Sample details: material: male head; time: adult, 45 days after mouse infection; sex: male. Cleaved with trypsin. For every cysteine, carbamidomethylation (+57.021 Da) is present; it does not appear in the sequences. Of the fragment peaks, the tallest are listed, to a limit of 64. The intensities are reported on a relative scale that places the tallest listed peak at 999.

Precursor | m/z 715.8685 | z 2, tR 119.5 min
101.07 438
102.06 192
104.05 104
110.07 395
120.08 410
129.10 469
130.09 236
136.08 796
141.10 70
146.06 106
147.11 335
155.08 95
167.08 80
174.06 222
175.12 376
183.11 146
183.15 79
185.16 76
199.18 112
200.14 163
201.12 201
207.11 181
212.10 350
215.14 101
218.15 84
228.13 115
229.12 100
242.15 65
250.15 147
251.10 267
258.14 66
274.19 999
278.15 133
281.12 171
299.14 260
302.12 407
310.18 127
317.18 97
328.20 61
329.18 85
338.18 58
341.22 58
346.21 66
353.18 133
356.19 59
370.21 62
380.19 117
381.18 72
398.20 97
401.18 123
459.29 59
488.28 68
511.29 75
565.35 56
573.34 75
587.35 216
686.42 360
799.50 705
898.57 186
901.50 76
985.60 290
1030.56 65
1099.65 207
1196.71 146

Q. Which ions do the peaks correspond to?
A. 101.07 Imm-Q, 102.06 Imm-E, 104.05 Imm-M, 129.10 y1-H2O, 130.09 y1-NH3, 146.06 a1, 147.11 y1, 174.06 b1, 200.14 y2-H2O, 201.12 y2-NH3, 218.15 y2, 302.12 b2, 328.20 y3-H2O, 329.18 y3-NH3, 346.21 y3, 401.18 b3, 459.29 y4, 573.34 y5, 901.50 y8, 1030.56 y9

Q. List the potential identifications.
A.
* [Acetyl]-MQVESLQNLQAK (95%)
Likely also present: YAPNSVLVVVDVR/2 at m/z 715.90, with 175.12 y1, 274.19 y2, 488.28 y4, 587.35 y5, 686.42 y6, 799.50 y7, 898.57 y8, 985.60 y9, 1099.65 y10, 1196.71 y11